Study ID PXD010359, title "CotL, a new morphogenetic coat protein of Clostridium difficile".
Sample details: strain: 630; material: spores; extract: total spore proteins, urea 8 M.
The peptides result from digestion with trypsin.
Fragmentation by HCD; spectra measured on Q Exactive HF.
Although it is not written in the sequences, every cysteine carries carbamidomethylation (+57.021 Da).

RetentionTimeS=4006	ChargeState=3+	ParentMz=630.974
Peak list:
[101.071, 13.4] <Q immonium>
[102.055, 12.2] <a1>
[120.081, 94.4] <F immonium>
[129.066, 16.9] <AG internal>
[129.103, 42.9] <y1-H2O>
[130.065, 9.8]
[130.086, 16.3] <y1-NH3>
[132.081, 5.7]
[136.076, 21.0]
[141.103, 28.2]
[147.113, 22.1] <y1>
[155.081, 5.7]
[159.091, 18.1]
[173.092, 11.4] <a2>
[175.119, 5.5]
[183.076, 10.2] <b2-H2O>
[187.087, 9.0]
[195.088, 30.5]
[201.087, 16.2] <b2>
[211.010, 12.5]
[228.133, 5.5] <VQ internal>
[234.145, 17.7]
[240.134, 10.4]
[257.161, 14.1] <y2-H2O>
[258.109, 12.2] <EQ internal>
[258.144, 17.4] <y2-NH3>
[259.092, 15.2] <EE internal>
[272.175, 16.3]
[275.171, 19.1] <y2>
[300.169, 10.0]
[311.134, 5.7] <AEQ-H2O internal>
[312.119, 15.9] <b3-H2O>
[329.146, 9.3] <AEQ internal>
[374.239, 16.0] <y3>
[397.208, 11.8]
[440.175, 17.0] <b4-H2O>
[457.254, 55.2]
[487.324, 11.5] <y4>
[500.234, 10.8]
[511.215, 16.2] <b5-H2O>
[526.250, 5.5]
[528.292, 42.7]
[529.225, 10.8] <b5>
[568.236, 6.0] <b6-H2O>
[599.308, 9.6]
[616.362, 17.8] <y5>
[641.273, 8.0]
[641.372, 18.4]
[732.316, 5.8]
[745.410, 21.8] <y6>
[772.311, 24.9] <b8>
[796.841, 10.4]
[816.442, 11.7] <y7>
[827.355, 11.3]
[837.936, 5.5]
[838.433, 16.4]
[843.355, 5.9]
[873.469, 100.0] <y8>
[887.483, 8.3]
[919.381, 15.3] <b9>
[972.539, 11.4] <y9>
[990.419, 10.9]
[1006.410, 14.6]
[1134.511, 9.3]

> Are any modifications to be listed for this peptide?
No.

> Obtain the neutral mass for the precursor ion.
Mass (neutral) 1889.900 Da, computed as (m/z − 1.00728) × 3.

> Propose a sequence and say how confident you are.
EAEQAGADFVGAEELVQK
Probability: 99%

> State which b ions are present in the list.
b2, b5, b8 and b9.

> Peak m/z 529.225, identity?
m/z 529.225 is b5: the first 5 residues (EAEQA), charge 1+.

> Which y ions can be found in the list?
y1, y2, y3, y4, y5, y6, y7, y8 and y9.

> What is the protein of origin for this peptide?
Large ribosomal subunit protein uL1 (rplA, Q18CE9), residues 86 to 103.